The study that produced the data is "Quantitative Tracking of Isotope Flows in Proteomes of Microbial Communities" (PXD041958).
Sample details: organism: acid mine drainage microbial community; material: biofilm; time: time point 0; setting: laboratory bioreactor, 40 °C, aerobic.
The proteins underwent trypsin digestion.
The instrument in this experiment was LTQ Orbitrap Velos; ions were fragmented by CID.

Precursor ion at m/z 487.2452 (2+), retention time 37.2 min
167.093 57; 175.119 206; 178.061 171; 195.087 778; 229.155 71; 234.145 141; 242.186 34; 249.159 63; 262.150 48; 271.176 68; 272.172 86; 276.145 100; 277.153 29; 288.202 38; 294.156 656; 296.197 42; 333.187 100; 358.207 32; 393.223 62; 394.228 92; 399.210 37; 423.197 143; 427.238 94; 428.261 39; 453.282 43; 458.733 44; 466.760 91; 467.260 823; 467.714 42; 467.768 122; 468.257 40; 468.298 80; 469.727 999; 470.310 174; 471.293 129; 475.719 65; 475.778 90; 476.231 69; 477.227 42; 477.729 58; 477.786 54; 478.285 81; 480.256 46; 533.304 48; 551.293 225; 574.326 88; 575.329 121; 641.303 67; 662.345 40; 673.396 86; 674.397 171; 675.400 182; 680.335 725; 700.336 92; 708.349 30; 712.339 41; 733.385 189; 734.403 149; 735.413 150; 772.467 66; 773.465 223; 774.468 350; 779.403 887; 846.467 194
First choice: GHVEAFASR (99%)
Mods: none | Molecular formula: C42H64N14O13 | Theoretical neutral mass: 972.4777 Da | Precursor error: -1.9 ppm | Explained intensity: 40% | Cleavages seen: 8 of 8 | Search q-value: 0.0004 | Measured neutral mass: 972.476 Da | Order not shown by the fragments: none
Matched peaks:
a2 167.093
y1 175.119
b2 195.087
y2 262.150
b3-H2O 276.145
b3 294.156
y3 333.187
b4 423.197
y8++ 458.733
y4 480.256
y5 551.293
b6 641.303
y6 680.335
b7 712.339
y7 779.403